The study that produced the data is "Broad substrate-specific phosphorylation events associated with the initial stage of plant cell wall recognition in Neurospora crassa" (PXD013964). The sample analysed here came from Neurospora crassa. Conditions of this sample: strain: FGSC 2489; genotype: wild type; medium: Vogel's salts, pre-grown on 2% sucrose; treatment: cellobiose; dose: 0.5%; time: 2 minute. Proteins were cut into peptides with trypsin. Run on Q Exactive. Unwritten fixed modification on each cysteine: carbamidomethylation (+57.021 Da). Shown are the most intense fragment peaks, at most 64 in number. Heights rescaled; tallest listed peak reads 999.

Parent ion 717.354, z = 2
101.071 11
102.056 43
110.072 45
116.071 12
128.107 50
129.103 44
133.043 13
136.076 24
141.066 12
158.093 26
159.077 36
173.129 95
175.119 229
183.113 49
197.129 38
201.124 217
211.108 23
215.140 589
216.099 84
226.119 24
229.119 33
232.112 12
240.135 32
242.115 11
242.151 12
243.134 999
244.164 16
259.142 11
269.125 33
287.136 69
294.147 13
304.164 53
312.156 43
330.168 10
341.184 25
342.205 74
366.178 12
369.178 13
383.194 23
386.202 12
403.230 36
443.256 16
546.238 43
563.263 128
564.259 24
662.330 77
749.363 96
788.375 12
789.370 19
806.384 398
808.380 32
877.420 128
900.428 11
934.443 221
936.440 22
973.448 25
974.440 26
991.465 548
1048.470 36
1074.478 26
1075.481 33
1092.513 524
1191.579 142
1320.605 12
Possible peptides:
  LEVTGGAGSVCVER | 99%
Molecular formula: C58H100N18O22S
Calculated mass: 1432.6980 Da
Explained intensity: 89%
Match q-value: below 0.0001
Organism: Neurospora crassa
Measured neutral mass: 1432.693 Da
Stretches of unproven order: L1-E2
Marked peaks: {"102.056": "Imm-E", "133.043": "Imm-C(cam)", "141.066": "int(TG-H2O)", "158.093": "y1-NH3", "159.077": "int(TG)", "173.129": "int(VT-CO)", "175.119": "y1", "183.113": "int(VT-H2O)", "201.124": "int(VT)", "211.108": "int(EV-H2O)", "215.140": "a2", "216.099": "int(TGG)", "229.119": "int(EV)", "243.134": "b2", "287.136": "y2-NH3", "304.164": "y2", "312.156": "int(EVT-H2O)", "330.168": "int(EVT)", "342.205": "b3", "386.202": "y3-NH3", "403.230": "y3", "443.256": "b4", "546.238": "y4-NH3", "563.263": "y4", "662.330": "y5", "749.363": "y6", "788.375": "y7-H2O", "806.384": "y7", "877.420": "y8", "934.443": "y9", "973.448": "y10-H2O", "974.440": "y10-NH3", "991.465": "y10", "1075.481": "y11-NH3", "1092.513": "y11", "1191.579": "y12"}